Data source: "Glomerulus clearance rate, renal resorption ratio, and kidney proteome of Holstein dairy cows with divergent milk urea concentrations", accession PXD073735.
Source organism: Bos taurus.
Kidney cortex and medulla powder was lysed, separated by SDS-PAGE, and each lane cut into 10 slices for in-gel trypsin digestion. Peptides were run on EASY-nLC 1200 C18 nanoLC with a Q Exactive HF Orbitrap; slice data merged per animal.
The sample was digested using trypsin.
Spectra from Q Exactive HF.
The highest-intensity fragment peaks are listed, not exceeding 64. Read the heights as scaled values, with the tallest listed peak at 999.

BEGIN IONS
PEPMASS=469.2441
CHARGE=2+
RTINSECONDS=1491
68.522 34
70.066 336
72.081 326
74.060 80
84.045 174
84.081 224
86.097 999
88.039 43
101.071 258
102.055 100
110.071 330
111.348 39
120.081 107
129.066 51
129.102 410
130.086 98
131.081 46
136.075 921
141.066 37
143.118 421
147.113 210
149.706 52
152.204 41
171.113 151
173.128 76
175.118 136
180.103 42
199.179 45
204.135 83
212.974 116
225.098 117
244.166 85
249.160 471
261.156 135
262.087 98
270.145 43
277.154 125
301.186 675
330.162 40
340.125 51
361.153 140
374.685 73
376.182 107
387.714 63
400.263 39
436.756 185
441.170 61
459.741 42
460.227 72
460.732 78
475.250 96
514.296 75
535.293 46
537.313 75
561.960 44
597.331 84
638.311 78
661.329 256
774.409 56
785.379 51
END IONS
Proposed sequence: YLM(+15.99)NVPGK [high]
Modified residues: oxidation on M3; Elemental formula: C42H68N10O12S; Theoretical neutral mass: 936.4739 Da; Precursor error: -0.3 ppm; Matched intensity: 60%; Bonds covered: 7 of 7; Precursor neutral mass: 936.474 Da; Order taken from the database: none
Assignments:
147.113: y1
204.135: y2
301.186: y3
400.263: y4
514.296: y5
661.329: y6
774.409: y7
387.714: y7 2+
277.154: b2
129.102: y1-H2O
130.086: y1-NH3
597.331: y6-CH4SO
249.160: a2
460.732: prec-NH3 2+
262.087: internal-M(+15.99)N
361.153: internal-M(+15.99)NV
70.066: immonium P
72.081: immonium V
84.081: immonium K-NH3
86.097: immonium L/I
136.075: immonium Y